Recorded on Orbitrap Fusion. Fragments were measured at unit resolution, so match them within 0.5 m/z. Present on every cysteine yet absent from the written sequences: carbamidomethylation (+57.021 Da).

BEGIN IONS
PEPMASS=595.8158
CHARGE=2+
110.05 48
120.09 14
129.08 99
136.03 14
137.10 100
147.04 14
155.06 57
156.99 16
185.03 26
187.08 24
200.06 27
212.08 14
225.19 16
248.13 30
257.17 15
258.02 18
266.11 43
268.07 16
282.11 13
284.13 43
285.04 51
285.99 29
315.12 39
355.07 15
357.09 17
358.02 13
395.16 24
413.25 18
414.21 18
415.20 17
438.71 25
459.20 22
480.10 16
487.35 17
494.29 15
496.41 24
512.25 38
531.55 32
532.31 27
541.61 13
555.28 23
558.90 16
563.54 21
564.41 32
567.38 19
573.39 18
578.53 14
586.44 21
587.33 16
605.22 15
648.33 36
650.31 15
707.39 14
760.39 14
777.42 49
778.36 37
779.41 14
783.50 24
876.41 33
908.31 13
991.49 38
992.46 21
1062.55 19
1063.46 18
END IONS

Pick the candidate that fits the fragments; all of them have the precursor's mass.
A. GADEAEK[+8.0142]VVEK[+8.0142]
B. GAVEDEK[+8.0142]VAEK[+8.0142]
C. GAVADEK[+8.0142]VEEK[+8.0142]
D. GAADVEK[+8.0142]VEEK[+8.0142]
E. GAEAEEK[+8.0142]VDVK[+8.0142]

D = GAADVEK[+8.0142]VEEK[+8.0142]. The counts of b and y ions that match are 8 for A, 8 for B, 12 for C, 18 for D and 7 for E.

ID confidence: confident
Fragment matches: 129.08 -> b(2), 137.10 -> y(1)-H2O, 155.06 -> y(1), 200.06 -> b(3), 266.11 -> y(2)-H2O, 284.13 -> y(2), 315.12 -> b(4), 395.16 -> y(3)-H2O, 413.25 -> y(3), 438.71 -> y(7)++, 496.41 -> y(8)++, 512.25 -> y(4), 567.38 -> y(10)++, 648.33 -> y(5), 760.39 -> b(8)-H2O or y(6)-NH3, 777.42 -> y(6), 876.41 -> y(7), 991.49 -> y(8), 992.46 -> y(8) M+1, 1062.55 -> y(9)